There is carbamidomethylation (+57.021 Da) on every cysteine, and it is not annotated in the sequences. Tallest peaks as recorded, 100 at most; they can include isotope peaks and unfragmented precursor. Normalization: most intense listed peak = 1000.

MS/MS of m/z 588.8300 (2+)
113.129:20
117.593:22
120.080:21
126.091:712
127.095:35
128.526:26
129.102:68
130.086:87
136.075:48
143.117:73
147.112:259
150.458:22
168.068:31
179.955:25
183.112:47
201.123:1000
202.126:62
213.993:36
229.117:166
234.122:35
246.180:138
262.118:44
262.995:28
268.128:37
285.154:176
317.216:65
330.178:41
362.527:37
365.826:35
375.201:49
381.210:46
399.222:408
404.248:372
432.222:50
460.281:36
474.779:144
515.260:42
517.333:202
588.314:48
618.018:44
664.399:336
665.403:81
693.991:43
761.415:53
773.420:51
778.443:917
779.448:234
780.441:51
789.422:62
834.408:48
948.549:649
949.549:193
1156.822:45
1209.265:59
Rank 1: DLK[+42.0106]NFLSAVK
Probability: 0.90
Modifications: acetylation on K3
Formula: C54H89N13O16
Theoretical neutral mass: 1175.6550 Da
Mass error: -8.1 ppm
Protein match: Bridging integrator 2 (BIN2, Q9UBW5)
Location: 63-72
Measured neutral mass: 1175.645 Da
Residues whose order the peaks leave open: D1-L2
Peak annotations: 120.080 is immonium F | 126.091 is immonium K(ac)-NH3 | 127.095 is immonium K(ac)-NH3 isotope | 129.102 is y1-H2O | 130.086 is y1-NH3 | 143.117 is immonium K(ac) | 147.112 is y1 | 201.123 is a2 | 202.126 is a2 isotope | 229.117 is b2 | 234.122 is internal NF-CO | 246.180 is y2 | 262.118 is internal NF | 285.154 is internal K[+42.0106]N | 317.216 is y3 | 375.201 is internal NFL | 381.210 is b3-H2O | 399.222 is b3 | 404.248 is y4 | 432.222 is internal K[+42.0106]NF | 474.779 is y8 2+ | 517.333 is y5 | 664.399 is y6 | 665.403 is y6 isotope | 761.415 is y7-NH3 | 773.420 is b6 | 778.443 is y7 | 779.448 is y7 isotope | 948.549 is y8 | 949.549 is y8 isotope

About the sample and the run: Material from Homo sapiens was analysed. Proteolysis was carried out with trypsin. The fragments were produced by HCD.